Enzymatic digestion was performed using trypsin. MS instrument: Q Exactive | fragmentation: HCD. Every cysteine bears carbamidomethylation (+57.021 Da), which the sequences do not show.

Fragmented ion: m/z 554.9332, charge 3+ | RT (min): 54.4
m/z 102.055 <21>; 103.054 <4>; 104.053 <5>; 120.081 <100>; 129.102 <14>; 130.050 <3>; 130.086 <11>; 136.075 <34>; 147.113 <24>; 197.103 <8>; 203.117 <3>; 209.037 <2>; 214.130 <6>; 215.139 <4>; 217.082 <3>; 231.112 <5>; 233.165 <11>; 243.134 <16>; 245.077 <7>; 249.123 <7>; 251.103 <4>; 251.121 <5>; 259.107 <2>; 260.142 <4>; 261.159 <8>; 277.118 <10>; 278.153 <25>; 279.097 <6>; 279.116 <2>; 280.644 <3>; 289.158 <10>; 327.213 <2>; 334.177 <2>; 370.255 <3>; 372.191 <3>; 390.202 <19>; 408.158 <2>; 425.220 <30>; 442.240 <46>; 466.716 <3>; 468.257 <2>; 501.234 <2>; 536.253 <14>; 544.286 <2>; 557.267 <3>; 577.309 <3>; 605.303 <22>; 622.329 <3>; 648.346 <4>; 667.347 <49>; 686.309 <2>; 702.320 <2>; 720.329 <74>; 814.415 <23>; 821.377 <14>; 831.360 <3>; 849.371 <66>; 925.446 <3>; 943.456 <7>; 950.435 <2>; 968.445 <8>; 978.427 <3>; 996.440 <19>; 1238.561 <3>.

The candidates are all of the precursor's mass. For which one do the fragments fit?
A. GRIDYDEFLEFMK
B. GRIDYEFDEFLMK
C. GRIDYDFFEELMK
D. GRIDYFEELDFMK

A (GRIDYDEFLEFMK). How many b and y ions does each candidate match? 15 for A, 9 for B, 8 for C and 8 for D.

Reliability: 99%
Annotation: imm F (120.081) | b6 (720.329) | b7 (849.371) | y5 (667.347) | b4 (442.240) | imm Y (136.075) | y3 (425.220) | y2 (278.153) | y1 (147.113) | y6 (814.415) | b5 (605.303) | imm E (102.055) | int(EFL) (390.202) | b8 (996.440) | int(LE) (243.134) | y4-H2O (536.253) | y1-H2O (129.102) | a7 (821.377) | y1-NH3 (130.086) | int(FL-CO) (233.165) | int(EF) (277.118) | a8 (968.445) | int(FL) (261.159) | b2-NH3 (197.103) | int(DE) (245.077) | int(EF-CO) (249.123) | y7 (943.456) | b2 (214.130) | int(DY) (279.097) | int(FM-CO) (251.121) | imm M (104.053) | int(LE-CO) (215.139) | int(DY-CO) (251.103) | y2-H2O (260.142) | y7-H2O (925.446) | b7-H2O (831.360) | int(DE-CO) (217.082) | a5 (577.309) | b10 (1238.561) | b8-H2O (978.427) | int(EFL-H2O) (372.191) | b3 (327.213) | int(EF-H2O) (259.107) | int(FM) (279.116) | int(EFM) (408.158) | y5^2 (334.177) | b6-H2O (702.320)